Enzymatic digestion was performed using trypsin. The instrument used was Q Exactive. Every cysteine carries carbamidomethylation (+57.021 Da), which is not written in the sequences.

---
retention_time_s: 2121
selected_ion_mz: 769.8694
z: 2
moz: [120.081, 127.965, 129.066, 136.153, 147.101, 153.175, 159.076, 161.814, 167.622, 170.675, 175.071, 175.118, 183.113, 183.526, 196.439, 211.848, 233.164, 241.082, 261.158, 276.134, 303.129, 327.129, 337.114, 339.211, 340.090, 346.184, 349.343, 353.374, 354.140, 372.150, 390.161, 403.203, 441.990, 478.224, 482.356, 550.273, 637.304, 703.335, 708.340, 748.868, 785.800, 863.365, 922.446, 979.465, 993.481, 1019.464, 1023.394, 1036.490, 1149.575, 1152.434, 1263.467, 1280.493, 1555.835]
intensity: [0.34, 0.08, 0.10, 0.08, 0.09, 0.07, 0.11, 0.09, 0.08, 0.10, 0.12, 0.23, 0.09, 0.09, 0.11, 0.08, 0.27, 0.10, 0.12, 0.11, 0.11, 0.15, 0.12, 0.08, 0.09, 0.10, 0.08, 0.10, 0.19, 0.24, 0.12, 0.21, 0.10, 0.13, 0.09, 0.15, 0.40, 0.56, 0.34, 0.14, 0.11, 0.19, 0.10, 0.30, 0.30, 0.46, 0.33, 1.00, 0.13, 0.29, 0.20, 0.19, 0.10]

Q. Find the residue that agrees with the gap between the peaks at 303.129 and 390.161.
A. Spacing 87.032 -> serine (S), residue mass 87.032.

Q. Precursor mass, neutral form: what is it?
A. The expression (m/z − 1.00728) × 2 evaluates to 1537.724 Da.

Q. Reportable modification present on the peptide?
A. Reportable modification: yes; citrullination on R10.

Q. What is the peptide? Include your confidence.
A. {"SSAGSIGGGR[Deamidated]ASFGGGGR": 0.90}

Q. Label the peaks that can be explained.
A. 120.081 is imm. F, 129.066 is internal-AG, 159.076 is internal-SA, 175.071 is b2, 175.118 is y1, 303.129 is b4, 346.184 is y4, 372.150 is b5-18, 390.161 is b5, 403.203 is y5, 550.273 is y6, 637.304 is y7, 708.340 is y8, 922.446 is y10, 979.465 is y11, 1019.464 is y12-17, 1036.490 is y12, 1149.575 is y13